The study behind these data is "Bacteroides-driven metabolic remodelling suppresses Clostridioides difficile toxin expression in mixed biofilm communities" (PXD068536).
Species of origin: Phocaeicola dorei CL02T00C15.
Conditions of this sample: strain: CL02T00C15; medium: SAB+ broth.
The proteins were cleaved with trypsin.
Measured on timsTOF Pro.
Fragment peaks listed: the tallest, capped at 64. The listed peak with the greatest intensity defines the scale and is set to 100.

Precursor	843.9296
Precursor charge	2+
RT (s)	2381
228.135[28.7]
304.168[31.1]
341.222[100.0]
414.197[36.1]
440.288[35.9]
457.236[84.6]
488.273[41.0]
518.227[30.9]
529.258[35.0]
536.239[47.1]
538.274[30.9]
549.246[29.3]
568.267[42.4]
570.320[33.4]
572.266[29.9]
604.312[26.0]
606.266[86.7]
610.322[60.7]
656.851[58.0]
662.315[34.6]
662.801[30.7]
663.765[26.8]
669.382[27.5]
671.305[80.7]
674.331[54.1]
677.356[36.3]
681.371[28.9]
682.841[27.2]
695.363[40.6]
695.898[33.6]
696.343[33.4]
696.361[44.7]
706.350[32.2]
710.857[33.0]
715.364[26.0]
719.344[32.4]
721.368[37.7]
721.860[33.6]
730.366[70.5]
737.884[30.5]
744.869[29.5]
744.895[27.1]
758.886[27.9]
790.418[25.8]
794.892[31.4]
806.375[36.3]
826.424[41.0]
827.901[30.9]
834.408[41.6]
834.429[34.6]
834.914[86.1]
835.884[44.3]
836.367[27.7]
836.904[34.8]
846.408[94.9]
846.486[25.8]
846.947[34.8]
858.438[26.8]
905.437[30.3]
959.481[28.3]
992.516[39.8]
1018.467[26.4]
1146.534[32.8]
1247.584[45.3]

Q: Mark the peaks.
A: 341.222: b3, 606.266: y5, 834.914: precursor-18(2+), 730.366: y14(2+), 1247.584: y12, 721.368: y14-18(2+), 414.197: internal LGNE, 440.288: b4, 721.860: y14-17(2+), 1146.534: y11, 719.344: y6, 549.246: y4, 228.135: b2, 669.382: b7, 1018.467: y9

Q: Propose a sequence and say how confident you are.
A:
- NILVTGANGQLGNEMR - high

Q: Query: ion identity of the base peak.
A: The signal at m/z 341.222 corresponds to b3, namely the first 3 residues (NIL), charge 1+.

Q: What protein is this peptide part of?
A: dTDP-4-dehydrorhamnose reductase (rfbD, A0AAX2R0X9), residues 2 to 17.

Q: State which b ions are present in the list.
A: b2, b3, b4 and b7.